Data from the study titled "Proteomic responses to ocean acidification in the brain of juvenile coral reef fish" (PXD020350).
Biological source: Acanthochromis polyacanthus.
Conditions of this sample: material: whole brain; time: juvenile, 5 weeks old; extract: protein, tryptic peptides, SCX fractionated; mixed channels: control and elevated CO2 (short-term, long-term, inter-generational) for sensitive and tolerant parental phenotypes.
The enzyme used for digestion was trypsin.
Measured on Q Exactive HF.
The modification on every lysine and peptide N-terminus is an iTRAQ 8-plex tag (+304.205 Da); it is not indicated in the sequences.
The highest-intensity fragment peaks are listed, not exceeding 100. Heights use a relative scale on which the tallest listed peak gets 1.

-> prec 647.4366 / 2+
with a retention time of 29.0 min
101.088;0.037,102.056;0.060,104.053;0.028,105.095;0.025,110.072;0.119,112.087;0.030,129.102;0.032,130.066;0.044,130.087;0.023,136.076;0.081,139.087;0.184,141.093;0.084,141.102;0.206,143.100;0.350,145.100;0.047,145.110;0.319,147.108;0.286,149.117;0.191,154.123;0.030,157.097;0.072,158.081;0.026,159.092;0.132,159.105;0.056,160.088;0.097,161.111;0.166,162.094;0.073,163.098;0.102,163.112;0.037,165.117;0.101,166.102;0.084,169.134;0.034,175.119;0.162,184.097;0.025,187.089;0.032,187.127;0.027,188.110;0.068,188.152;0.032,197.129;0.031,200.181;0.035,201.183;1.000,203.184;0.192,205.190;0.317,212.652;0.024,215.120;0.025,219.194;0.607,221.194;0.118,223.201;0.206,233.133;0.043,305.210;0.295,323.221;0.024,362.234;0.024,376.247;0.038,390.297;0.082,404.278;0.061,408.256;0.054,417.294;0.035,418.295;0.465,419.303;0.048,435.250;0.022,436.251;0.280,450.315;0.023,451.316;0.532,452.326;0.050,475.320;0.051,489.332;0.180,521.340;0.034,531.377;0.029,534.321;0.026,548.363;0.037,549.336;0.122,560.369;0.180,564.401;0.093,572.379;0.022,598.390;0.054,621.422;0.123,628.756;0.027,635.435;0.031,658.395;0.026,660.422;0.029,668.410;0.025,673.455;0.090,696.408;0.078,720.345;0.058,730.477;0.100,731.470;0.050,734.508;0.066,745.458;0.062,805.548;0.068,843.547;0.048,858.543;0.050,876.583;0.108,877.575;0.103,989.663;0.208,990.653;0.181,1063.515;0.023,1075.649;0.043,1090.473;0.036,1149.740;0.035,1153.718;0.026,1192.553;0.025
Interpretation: LAALGLK
Estimated probability: 0.50
Other contenders: LAALGIK (prob. 0.50)
These differ only by I and L, which have the same mass.
Observed mass: 1292.859 Da
What each peak is for the first candidate: y1 (451.316), y2 (564.401), y3 (621.422), y4 (734.508), y5 (805.548), y6 (876.583), b1 (418.295), b2 (489.332), b3 (560.369), b4 (673.455), b5 (730.477), b6 (843.547), a1 (390.297), tag ion (305.210)